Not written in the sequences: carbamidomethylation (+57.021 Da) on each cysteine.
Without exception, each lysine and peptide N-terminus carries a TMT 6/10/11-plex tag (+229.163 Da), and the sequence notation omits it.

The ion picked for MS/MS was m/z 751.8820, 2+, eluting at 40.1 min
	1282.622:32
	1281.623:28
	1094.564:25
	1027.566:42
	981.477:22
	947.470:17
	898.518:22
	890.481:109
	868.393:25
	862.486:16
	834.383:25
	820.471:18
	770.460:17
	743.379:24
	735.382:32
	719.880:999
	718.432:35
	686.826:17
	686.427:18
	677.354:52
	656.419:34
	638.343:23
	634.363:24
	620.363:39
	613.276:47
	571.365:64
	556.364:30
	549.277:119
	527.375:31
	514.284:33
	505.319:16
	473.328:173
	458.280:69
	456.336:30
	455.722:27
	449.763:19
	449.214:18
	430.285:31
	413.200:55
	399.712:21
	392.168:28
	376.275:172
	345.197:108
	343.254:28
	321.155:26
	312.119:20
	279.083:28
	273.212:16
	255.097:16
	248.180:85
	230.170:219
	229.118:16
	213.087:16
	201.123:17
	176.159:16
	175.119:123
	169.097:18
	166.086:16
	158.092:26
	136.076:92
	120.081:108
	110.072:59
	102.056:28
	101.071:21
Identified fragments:
  175.119 y(1) +R
  613.276 y(4) +M[+15.9949]QY
  345.197 b(1) +D
  458.280 b(2) +I
  571.365 b(3) +L
  718.432 b(4) +F
  890.481 b(6) +GD
  158.092 y(1)-NH3
  321.155 y(2)-NH3
  449.214 y(3)-NH3
  549.277 y(4)-CH4SO
  868.393 y(7)-CH4SO
  981.477 y(8)-CH4SO
  1094.564 y(9)-CH4SO
  430.285 a(2)
  862.486 a(6)
  719.880 precursor-CH4SO^2
  101.071 immonium Q
  120.081 immonium F
  136.076 immonium Y
  230.170 cleaved tag
First choice: DILFGDM[+15.9949]QYR (99%)
Monoisotopic mass: 1501.7438 Da
Precursor error: +3.8 ppm
Share of listed intensity explained: 61%
Backbone bonds with an ion: 6 of 9
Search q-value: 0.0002
Observed mass: 1501.749 Da
Likely also present: IIAENQEFTCTVM[+15.9949]PK [z=3] - y(1) 376.275, b(2) 456.336, y(2) 473.328, b(3) 527.375, y(3) 620.363, b(4) 656.419, b(5) 770.460, b(6) 898.518, b(7) 1027.566

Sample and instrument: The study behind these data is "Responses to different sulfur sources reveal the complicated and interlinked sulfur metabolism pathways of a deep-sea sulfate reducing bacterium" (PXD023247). The sample comes from Oceanidesulfovibrio marinus. The sample: run type: fraction series; strain: CS1; material: cells. The digestion used trypsin. Which instrument and fragmentation? Q Exactive Plus and HCD.